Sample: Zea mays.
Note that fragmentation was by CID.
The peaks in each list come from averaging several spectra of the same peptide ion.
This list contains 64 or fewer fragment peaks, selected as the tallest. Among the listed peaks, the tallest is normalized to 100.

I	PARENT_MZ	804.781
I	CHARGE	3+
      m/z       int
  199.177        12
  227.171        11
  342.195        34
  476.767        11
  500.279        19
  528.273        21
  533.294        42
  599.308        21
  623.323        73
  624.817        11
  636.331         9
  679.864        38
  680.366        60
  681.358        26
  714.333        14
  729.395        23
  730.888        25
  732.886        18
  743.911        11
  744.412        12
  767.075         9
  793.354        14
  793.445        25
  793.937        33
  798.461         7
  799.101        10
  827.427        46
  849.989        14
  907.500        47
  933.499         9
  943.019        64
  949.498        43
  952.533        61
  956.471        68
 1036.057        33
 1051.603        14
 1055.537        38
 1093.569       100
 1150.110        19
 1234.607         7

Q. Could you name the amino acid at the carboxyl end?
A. Lysine, K.

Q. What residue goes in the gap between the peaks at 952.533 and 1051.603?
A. The peaks are 99.070 apart, matching valine (V) with residue mass 99.068.

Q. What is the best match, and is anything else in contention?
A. ILDWADIVNAHIVPGPGIVDGLK
Reliability: secure

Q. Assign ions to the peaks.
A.
a2	199.18
b2	227.17
b3	342.20
y10++	476.77
a4	500.28
b4	528.27
b5	599.31
b11++	624.82
b12++	681.36
b6	714.33
b13++	730.89
y15++	743.91
y15++ M+1	744.41
y22+++	767.08
y16++	793.45
y16++ M+1	793.94
y8	798.46
prec-NH3+++	799.10
b7	827.43
y17++	849.99
y18++	907.50
y19++	943.02
y10	952.53
y20++	1036.06
y11	1051.60
y21++	1093.57
y22++	1150.11